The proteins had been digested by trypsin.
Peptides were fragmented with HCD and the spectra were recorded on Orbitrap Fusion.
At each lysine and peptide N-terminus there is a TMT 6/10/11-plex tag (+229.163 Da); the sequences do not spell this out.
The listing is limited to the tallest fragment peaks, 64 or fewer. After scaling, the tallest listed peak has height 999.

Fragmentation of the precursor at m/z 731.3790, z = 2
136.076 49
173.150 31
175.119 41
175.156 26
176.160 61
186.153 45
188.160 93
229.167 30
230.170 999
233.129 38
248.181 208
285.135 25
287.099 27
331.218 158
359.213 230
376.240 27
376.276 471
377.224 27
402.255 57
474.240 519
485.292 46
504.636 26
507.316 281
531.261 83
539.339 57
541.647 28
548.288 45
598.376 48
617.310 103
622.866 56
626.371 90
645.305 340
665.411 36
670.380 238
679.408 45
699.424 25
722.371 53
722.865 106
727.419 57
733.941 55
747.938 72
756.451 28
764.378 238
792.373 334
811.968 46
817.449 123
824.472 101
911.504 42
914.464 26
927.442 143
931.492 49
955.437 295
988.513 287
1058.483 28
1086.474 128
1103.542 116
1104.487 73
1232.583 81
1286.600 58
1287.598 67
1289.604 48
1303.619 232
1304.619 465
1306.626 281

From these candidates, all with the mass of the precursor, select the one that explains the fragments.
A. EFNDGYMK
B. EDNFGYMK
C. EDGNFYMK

Option: C; peptide: EDGNFYMK.

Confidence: 0.99
Peak assignments:
136.076  imm. Y
230.170  cleaved tag
287.099  int DGN
331.218  a1
359.213  b1
376.276  y1
474.240  b2
507.316  y2
531.261  b3
617.310  a4
645.305  b4
670.380  y3
722.371  p-H2O++
722.865  p-NH3++
764.378  a5
792.373  b5
817.449  y4
914.464  y5-NH3
927.442  a6
931.492  y5
955.437  b6
988.513  y6
1058.483  a7
1086.474  b7
1103.542  y7